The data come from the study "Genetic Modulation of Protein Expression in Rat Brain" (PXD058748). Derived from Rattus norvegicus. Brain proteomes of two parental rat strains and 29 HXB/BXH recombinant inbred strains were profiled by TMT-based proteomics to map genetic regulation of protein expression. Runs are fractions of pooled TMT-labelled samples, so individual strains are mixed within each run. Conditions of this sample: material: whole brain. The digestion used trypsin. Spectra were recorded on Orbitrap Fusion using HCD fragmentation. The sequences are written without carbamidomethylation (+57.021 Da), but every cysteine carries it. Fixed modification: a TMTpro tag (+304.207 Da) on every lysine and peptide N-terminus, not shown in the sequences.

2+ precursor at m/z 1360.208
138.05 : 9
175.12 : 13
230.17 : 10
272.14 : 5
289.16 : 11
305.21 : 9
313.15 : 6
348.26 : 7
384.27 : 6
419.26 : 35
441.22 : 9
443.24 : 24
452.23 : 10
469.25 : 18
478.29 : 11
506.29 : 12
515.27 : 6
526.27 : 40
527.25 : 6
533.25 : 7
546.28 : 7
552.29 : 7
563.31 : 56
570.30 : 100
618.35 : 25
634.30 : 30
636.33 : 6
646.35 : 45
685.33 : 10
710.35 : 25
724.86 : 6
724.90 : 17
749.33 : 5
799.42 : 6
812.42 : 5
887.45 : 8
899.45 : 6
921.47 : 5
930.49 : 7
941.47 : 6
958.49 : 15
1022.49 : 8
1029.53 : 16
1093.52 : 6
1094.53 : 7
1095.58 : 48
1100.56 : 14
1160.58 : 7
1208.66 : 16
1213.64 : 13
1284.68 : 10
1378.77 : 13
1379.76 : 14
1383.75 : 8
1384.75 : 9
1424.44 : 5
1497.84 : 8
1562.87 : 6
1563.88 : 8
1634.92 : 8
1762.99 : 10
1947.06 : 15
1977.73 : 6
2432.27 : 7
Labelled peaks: 175.12 y1; 289.16 y2; 533.25 y4; 634.30 y5; 749.33 y6; 419.26 b1; 506.29 b2; 563.31 b3; 710.35 b4; 1022.49 b8; 1093.52 b9; 272.14 y2-NH3; 469.25 y4-CH4SO; 570.30 y5-CH4SO; 685.33 y6-CH4SO; 899.45 y8-CH4SO; 1095.58 y10-CH4SO; 1208.66 y11-CH4SO; 1378.77 y13-CH4SO; 546.28 b3-NH3; 646.35 b4-CH4SO; 887.45 b7-CH4SO; 958.49 b8-CH4SO; 1029.53 b9-CH4SO; 1100.56 b10-CH4SO; 1213.64 b11-CH4SO; 1284.68 b12-CH4SO; 1383.75 b13-CH4SO; 478.29 a2; 313.15 internal PSGA; 305.21 intact tag; 1094.53 b9 iso1; 1379.76 y13-CH4SO iso1; 1384.75 b13-CH4SO iso1
Top hit: NSGM(+15.99)PSGAAAIAVLPVTLDTPM(+15.99)NR
Reliability: 90%
Chemical formula: C109[13C]7H196N30[15N]2O38S2
Calculated mass: 2718.4005 Da
Share of listed intensity explained: 67%
Bond coverage: 11 of 23
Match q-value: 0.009
Source protein: Dihydropteridine reductase (Qdpr, P11348)
Location: 165-188
Species: Rattus norvegicus
Neutral mass: 2718.401 Da
Order not fixed by the main ion series: P5-A8, A10-L18, P21-M22